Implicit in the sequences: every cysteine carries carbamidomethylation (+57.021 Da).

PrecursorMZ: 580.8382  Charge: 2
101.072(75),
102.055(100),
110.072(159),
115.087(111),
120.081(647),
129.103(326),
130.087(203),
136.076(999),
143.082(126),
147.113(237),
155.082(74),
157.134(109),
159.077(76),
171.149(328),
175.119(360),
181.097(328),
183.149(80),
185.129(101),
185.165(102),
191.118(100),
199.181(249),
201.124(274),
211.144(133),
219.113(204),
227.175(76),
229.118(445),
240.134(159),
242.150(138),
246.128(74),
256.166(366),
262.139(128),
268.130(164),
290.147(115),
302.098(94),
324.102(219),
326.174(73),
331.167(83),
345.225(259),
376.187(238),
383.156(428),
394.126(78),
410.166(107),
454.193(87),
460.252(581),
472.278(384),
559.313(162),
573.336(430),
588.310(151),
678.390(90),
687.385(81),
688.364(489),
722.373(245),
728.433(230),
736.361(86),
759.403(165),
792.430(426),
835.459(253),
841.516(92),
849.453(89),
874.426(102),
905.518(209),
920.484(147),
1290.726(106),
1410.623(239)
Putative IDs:
  AALINSM(ox)LALK - very likely, 90%
PTMs: oxidation on M7; Chemical formula: C51H93N13O15S; Share of listed intensity explained: 18%; Backbone bonds with an ion: 5 of 10; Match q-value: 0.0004; Organism: Trypanosoma brucei; Residues the ladder does not order: S6-L10
Fragment assignments: 792.430 (y7) | 256.166 (b3) | 129.103 (y1-18) | 147.113 (y1) | 728.433 (y7-64) | 905.518 (y8) | 130.087 (y1-17) | 143.082 (b2) | 115.087 (a2) | 841.516 (y8-64) | 678.390 (y6)

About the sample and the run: Organism(s): Trypanosoma brucei. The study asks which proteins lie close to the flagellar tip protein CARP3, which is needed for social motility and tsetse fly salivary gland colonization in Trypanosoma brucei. Sample conditions: material: cells; time: bloodstream form. Protease used: trypsin. The instrument in this experiment was Q Exactive. Where isotope peaks gave a fragment's charge, it was converted to its singly charged m/z.